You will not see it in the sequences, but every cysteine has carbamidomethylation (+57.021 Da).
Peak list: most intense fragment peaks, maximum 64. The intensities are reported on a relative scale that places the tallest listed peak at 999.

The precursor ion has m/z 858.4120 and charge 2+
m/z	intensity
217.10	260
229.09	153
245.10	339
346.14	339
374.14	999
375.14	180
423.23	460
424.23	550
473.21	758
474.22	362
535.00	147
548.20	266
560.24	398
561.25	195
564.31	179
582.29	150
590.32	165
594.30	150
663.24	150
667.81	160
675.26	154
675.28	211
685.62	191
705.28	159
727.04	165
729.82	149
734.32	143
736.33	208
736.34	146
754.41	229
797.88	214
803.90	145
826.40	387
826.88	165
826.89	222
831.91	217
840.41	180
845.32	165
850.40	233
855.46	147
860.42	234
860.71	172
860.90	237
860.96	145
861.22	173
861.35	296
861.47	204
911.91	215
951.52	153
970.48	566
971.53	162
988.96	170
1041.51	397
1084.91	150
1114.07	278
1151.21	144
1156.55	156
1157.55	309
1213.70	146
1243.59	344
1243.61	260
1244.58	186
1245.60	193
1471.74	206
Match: PFEVSDADTM(+15.99)LAYLK, confident
Molecular formula: C77H118N16O26S
Theoretical neutral mass: 1714.8124 Da
Precursor error: -1.7 ppm
Matched intensity: 45%
Bond coverage: 9 of 14
Protein match: Peroxiredoxin (prx4, W8VMP7)
Protein positions: 159-173
Neutral mass: 1714.809 Da
Specificity: one end was not made by the enzyme
Stretches of unproven order: P1-F2, M10-A12, Y13-K15
Ion assignments:
b3 374.14
b4 473.21
y8 970.48
y3 423.23
b5 560.24
y9 1041.51
y11 1243.59
b2 245.10
a3 346.14
b8 861.35
a2 217.10
y6 754.41
b6 675.28
y13^2 or y6-H2O 736.33
y13 1471.74
b5 13C 561.25
b3 13C 375.14
y5-NH3 590.32
y8 13C 971.53
y10 1156.55
y7 855.46

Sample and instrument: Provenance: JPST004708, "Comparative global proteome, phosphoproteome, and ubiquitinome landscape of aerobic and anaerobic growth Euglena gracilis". Derived from Euglena gracilis. Guanidine lysis, reduction/alkylation, methanol/chloroform precipitation, Trypsin/Lys-C digestion; K-epsilon-GG peptide immunoaffinity enrichment; nanoElute 2 LC with timsTOF HT, 60 min DDA, FragPipe search. The sample: strain: NIES-48; material: cells; treatment: anaerobic (sealed, dark, no shaking, 2 days); medium: nitrogen-free modified Cramer-Myers medium pH 3.5; extract: K-epsilon-GG ubiquitin remnant peptide enrichment; method: timsTOF HT, 60 min gradient, DDA. The sample was digested using trypsin. Expect fragment mass errors of up to 0.5 m/z.